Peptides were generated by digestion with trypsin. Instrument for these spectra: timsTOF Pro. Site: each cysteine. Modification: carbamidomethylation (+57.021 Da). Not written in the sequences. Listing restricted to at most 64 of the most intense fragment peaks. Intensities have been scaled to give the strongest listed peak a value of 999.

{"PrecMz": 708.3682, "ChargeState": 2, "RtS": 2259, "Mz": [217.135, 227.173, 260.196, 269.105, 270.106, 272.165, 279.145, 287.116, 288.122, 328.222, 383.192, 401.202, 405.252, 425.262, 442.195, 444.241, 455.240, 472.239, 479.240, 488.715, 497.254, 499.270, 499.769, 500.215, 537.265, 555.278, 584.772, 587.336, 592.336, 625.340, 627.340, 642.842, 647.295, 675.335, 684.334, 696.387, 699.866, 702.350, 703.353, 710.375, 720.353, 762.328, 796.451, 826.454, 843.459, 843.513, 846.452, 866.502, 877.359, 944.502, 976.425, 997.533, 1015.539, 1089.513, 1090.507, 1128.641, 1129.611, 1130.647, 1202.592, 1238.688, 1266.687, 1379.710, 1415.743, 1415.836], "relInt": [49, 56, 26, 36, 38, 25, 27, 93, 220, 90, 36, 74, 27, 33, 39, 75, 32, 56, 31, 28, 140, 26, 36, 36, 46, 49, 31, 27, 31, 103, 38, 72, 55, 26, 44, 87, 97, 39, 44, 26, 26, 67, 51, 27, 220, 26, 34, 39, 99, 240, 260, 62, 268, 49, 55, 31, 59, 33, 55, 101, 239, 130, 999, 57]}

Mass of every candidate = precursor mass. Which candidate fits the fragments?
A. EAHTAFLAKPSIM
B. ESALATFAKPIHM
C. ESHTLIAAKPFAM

Option B: ESALATFAKPIHM. Per candidate, the matched b and y ions number 1 for A, 14 for B and 1 for C.

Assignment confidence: almost certain, 99%
Peak assignments: y2-H2O (269.11), b3-H2O (270.11), y2 (287.12), b3 (288.12), b4-H2O (383.19), b4 (401.20), b5 (472.24), y4-H2O (479.24), y4 (497.25), y9-H2O(2+) (499.27), b10-H2O(2+) (499.77), b6-H2O (555.28), y5 (625.34), y6 (696.39), precursor-NH3(2+) (699.87), b7-H2O (702.35), b7 (720.35), y7 (843.46), y8 (944.50), y9-H2O (997.53), y9 (1015.54), y10 (1128.64), b11 (1129.61), a12 (1238.69), b12 (1266.69), precursor (1415.74)
Apparently also in the isolation window: TILIVDDDEDLR, charge 2, m/z 708.86; its peaks: b3 (328.22), y5 (647.30), y6 (762.33), y7 (877.36), y8 (976.43), y10 (1202.59)